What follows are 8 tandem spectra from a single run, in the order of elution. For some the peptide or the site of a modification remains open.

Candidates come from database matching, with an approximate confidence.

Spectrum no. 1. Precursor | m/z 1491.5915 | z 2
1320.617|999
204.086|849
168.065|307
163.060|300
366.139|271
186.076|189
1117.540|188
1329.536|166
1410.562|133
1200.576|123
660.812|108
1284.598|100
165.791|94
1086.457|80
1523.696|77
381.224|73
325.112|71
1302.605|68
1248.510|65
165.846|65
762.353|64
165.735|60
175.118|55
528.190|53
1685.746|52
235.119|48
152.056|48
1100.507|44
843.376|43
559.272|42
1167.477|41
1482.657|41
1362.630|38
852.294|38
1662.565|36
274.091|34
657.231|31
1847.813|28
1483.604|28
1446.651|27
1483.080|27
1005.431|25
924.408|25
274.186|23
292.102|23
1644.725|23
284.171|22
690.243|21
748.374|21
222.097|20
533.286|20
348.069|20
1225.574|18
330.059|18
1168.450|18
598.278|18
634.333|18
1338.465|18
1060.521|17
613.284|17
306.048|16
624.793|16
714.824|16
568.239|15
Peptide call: GPTNNTC(cam)VVR, glycosylated (about 1865 Da of glycan, composition uncertain) - fairly high
Ion assignments:
* 168.065 = oxonium HexNAc-2H2O
* 175.118 = y1
* 186.076 = oxonium HexNAc-H2O
* 204.086 = oxonium HexNAc
* 274.186 = y2
* 366.139 = oxonium HexHexNAc
* 528.190 = oxonium Hex2HexNAc
* 533.286 = y4
* 559.272 = Y0^2
* 568.239 = b6-NH3
* 634.333 = y5
* 660.812 = Y1^2
* 748.374 = y6
* 762.353 = Y2^2
* 843.376 = Y3^2
* 924.408 = Y4^2
* 1005.431 = Y5^2
* 1060.521 = y9
* 1117.540 = Y0
* 1320.617 = Y1
* 1523.696 = Y2
* 1685.746 = Y3
* 1847.813 = Y4

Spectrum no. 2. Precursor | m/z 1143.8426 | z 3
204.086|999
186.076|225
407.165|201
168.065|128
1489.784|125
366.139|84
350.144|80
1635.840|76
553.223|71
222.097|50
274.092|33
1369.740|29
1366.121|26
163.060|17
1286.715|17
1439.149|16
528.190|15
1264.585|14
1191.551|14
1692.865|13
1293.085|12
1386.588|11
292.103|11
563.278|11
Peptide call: unassigned

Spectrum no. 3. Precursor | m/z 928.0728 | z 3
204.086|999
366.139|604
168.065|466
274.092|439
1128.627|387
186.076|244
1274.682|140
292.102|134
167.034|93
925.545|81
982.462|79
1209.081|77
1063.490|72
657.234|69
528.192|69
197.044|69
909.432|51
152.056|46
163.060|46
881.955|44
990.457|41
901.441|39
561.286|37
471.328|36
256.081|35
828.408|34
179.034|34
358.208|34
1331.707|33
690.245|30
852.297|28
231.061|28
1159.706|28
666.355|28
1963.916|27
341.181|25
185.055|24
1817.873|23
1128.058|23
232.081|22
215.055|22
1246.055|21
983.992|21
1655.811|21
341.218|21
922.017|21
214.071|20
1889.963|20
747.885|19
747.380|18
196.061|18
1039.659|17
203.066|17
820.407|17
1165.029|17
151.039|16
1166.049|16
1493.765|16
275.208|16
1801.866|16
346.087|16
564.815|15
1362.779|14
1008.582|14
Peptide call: LLNINPN(HexNAc3Hex5Fuc1NeuAc1)K - fairly high
Ion assignments:
* 168.065 = oxonium HexNAc-2H2O
* 186.076 = oxonium HexNAc-H2O
* 204.086 = oxonium HexNAc
* 274.092 = oxonium NeuAc-H2O
* 292.102 = oxonium NeuAc
* 341.181 = y3-NH3
* 341.218 = b3
* 358.208 = y3
* 366.139 = oxonium HexHexNAc
* 528.192 = oxonium Hex2HexNAc
* 564.815 = Y1^2
* 657.234 = oxonium HexHexNAcNeuAc
* 666.355 = Y2^2
* 747.380 = Y3^2
* 747.885 = Y3^2+i
* 828.408 = Y4^2
* 909.432 = Y5^2
* 925.545 = Y0
* 1128.627 = Y1
* 1274.682 = Y1+Fuc
* 1331.707 = Y2
* 1493.765 = Y3
* 1655.811 = Y4
* 1817.873 = Y5

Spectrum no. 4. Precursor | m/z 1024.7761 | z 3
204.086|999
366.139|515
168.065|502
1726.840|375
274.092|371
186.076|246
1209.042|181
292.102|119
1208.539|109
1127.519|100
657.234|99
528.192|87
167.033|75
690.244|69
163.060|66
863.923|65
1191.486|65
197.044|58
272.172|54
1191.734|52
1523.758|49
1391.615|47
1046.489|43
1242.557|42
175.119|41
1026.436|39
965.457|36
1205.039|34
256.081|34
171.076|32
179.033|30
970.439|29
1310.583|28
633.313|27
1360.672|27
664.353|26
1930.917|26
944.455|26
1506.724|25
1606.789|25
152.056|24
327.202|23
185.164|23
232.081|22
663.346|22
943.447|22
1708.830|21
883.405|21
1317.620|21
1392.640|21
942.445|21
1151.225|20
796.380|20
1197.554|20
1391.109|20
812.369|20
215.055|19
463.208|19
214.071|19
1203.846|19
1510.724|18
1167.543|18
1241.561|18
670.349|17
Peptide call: LVNLN(HexNAc3Hex4NeuAc1)SSYGLC(cam)AGR - fairly high
Ion assignments:
* 168.065 = oxonium HexNAc-2H2O
* 175.119 = y1
* 185.164 = a2
* 186.076 = oxonium HexNAc-H2O
* 204.086 = oxonium HexNAc
* 274.092 = oxonium NeuAc-H2O
* 292.102 = oxonium NeuAc
* 327.202 = b3
* 366.139 = oxonium HexHexNAc
* 463.208 = y4
* 528.192 = oxonium Hex2HexNAc
* 633.313 = y6
* 657.234 = oxonium HexHexNAcNeuAc
* 796.380 = y7
* 863.923 = Y1^2
* 883.405 = y8
* 965.457 = Y2^2
* 970.439 = y9
* 1046.489 = Y3^2
* 1127.519 = Y4^2
* 1208.539 = Y5^2
* 1209.042 = Y5^2+i
* 1523.758 = Y0
* 1726.840 = Y1

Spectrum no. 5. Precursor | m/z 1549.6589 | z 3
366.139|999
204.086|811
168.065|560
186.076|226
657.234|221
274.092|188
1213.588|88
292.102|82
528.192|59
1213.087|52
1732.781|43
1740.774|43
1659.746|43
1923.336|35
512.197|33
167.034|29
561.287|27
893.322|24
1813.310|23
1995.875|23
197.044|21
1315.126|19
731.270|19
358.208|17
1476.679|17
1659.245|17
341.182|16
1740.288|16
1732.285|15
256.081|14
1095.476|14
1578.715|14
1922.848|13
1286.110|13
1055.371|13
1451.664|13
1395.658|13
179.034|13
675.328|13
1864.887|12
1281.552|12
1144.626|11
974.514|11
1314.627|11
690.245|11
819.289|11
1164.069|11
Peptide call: VMYTTQGGGEAWGISVLNPN(HexNAc5Hex6Fuc1NeuAc1)K - fairly high
Ion assignments:
* 168.065 = oxonium HexNAc-2H2O
* 186.076 = oxonium HexNAc-H2O
* 204.086 = oxonium HexNAc
* 274.092 = oxonium NeuAc-H2O
* 292.102 = oxonium NeuAc
* 341.182 = y3-NH3
* 358.208 = y3
* 366.139 = oxonium HexHexNAc
* 512.197 = oxonium HexHexNAcFuc
* 528.192 = oxonium Hex2HexNAc
* 657.234 = oxonium HexHexNAcNeuAc
* 1095.476 = b11
* 1213.087 = Y1^2
* 1213.588 = Y1^2+i
* 1281.552 = b12
* 1286.110 = Y1+Fuc^2
* 1314.627 = Y2^2
* 1315.126 = Y2^2+i
* 1395.658 = Y3^2
* 1451.664 = b14
* 1476.679 = Y4^2
* 1864.887 = b18

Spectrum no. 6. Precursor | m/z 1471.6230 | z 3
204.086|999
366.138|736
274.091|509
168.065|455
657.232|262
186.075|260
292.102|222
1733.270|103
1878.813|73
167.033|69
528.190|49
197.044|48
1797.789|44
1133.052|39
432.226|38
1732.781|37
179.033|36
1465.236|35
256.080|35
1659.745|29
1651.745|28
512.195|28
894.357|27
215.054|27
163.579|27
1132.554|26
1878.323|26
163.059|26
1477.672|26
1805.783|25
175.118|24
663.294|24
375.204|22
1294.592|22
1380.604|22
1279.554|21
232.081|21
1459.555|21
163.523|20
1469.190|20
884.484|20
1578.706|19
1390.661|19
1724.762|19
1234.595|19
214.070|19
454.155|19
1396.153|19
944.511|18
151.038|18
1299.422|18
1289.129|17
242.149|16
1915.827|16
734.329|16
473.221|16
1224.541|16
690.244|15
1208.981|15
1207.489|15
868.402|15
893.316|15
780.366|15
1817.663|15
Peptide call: QLVLN(HexNAc4Hex5Fuc1NeuAc2)LTGNTLC(cam)AGGASDEK picked at isotope +1 - fairly high
Ion assignments:
* 168.065 = oxonium HexNAc-2H2O
* 186.075 = oxonium HexNAc-H2O
* 204.086 = oxonium HexNAc
* 242.149 = b2
* 274.091 = oxonium NeuAc-H2O
* 292.102 = oxonium NeuAc
* 366.138 = oxonium HexHexNAc
* 512.195 = oxonium HexHexNAcFuc
* 528.190 = oxonium Hex2HexNAc
* 657.232 = oxonium HexHexNAcNeuAc
* 663.294 = y7
* 734.329 = y8
* 894.357 = y9
* 1132.554 = Y1^2
* 1133.052 = Y1^2+i
* 1279.554 = y13
* 1380.604 = y14
* 1396.153 = Y4^2

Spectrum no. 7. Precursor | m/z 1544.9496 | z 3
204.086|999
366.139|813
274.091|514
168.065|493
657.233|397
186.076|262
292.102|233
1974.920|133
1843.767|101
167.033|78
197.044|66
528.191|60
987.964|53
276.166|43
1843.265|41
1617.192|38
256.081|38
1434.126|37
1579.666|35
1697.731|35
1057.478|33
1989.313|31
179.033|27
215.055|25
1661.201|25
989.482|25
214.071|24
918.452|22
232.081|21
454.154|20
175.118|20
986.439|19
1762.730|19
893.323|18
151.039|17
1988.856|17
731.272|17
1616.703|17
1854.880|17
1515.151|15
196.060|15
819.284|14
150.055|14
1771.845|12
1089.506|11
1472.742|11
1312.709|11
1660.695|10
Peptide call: VC(cam)QDC(cam)PLLAPLN(HexNAc5Hex6NeuAc3)DTR - fairly high
Ion assignments:
* 168.065 = oxonium HexNAc-2H2O
* 175.118 = y1
* 186.076 = oxonium HexNAc-H2O
* 204.086 = oxonium HexNAc
* 274.091 = oxonium NeuAc-H2O
* 276.166 = y2
* 292.102 = oxonium NeuAc
* 366.139 = oxonium HexHexNAc
* 528.191 = oxonium Hex2HexNAc
* 657.233 = oxonium HexHexNAcNeuAc
* 986.439 = b8
* 987.964 = Y1^2
* 1057.478 = b9
* 1089.506 = Y2^2
* 1771.845 = Y0
* 1974.920 = Y1

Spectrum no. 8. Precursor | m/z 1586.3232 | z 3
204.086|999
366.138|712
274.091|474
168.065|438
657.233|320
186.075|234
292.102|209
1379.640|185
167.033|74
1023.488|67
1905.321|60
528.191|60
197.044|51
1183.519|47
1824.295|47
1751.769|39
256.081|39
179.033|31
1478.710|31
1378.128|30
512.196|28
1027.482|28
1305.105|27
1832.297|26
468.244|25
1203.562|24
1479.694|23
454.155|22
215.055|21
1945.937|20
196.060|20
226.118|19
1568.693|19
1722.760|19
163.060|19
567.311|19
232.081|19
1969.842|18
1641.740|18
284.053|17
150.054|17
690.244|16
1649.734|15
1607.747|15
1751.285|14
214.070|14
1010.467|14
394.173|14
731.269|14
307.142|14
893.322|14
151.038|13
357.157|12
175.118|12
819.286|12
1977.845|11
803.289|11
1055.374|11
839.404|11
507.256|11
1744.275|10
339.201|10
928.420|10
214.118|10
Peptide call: N(HexNAc4Hex5Fuc1NeuAc2)VSC(cam)PQLEVPVC(cam)PSGFQLSC(cam)K - fairly high
Ion assignments:
* 168.065 = oxonium HexNAc-2H2O
* 186.075 = oxonium HexNAc-H2O
* 204.086 = oxonium HexNAc
* 214.118 = b2
* 226.118 = internal-PQ
* 274.091 = oxonium NeuAc-H2O
* 292.102 = oxonium NeuAc
* 307.142 = y2
* 339.201 = internal-PQL
* 357.157 = internal-PVC(cam)
* 366.138 = oxonium HexHexNAc
* 394.173 = y3
* 468.244 = internal-PQLE
* 507.256 = y4
* 512.196 = oxonium HexHexNAcFuc
* 528.191 = oxonium Hex2HexNAc
* 567.311 = internal-PQLEV
* 657.233 = oxonium HexHexNAcNeuAc
* 839.404 = y7
* 928.420 = b8
* 1023.488 = y9
* 1027.482 = b9
* 1183.519 = y10
* 1203.562 = Y0^2
* 1305.105 = Y1^2
* 1378.128 = Y1+Fuc^2
* 1379.640 = y12
* 1478.710 = y13
* 1568.693 = Y4^2
* 1607.747 = y14
* 1945.937 = y17

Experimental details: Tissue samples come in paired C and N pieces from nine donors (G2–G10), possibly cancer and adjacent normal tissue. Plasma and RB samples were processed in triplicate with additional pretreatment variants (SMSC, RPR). Enzymatic digestion was performed using trypsin. Fragmented using HCD.